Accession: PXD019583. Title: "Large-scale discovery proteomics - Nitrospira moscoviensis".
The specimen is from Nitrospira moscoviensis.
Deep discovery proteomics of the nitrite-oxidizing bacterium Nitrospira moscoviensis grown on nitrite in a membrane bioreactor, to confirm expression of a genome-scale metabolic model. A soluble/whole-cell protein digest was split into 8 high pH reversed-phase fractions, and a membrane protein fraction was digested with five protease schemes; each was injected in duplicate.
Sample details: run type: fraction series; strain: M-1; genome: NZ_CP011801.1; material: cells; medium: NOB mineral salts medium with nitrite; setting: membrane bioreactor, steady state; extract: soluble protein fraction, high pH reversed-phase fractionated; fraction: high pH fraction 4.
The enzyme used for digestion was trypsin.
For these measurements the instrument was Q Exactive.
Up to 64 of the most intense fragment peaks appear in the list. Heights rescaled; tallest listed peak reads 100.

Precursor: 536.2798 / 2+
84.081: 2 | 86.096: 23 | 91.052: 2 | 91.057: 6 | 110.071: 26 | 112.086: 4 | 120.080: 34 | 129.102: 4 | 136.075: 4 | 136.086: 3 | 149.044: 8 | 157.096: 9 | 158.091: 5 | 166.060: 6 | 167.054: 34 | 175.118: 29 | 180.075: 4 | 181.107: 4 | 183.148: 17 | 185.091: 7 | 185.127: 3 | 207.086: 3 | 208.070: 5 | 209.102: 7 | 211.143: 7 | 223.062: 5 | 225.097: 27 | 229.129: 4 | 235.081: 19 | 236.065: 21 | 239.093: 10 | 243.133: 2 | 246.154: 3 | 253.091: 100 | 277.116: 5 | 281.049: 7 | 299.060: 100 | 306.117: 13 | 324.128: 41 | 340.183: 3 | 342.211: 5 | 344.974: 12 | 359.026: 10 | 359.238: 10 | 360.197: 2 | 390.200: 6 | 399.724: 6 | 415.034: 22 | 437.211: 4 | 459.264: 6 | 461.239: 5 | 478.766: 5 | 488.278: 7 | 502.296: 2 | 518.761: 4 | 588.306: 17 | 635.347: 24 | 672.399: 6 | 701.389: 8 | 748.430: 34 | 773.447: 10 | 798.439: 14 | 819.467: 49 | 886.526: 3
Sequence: DHALFELAR
Probability correct: 99%
Next best: none
Mods: none | Error: -5.5 ppm | Matched intensity: 56% | Species: Nitrospira moscoviensis | Order not fixed by the main ion series: none
Peaks accounted for:
175.118 y1+ +R
246.154 y2+ +A
359.238 y3+ +L
488.278 y4+ +E
635.347 y5+ +F
748.430 y6+ +L
819.467 y7+ +A
478.766 y8++ +H
253.091 b2+ +DH
324.128 b3+ +A
437.211 b4+ +L
158.091 y1-NH3+
229.129 y2-NH3+
342.211 y3-NH3+
235.081 b2-H2O+
306.117 b3-H2O+
225.097 a2+
181.107 int. HA-CO
185.127 int. AL
209.102 int. HA
243.133 int. EL
277.116 int. FE
390.200 int. LFE
461.239 int. ALFE
86.096 L/I immonium
110.071 H immonium
112.086 R-NH3 immonium
120.080 F immonium
Probable co-eluting peptide: SPLTGIVVER, charge 2, m/z 535.81; its peaks: b2+ 185.091, y4+ 502.296, y6+ 672.399, y7+ 773.447, y8+ 886.526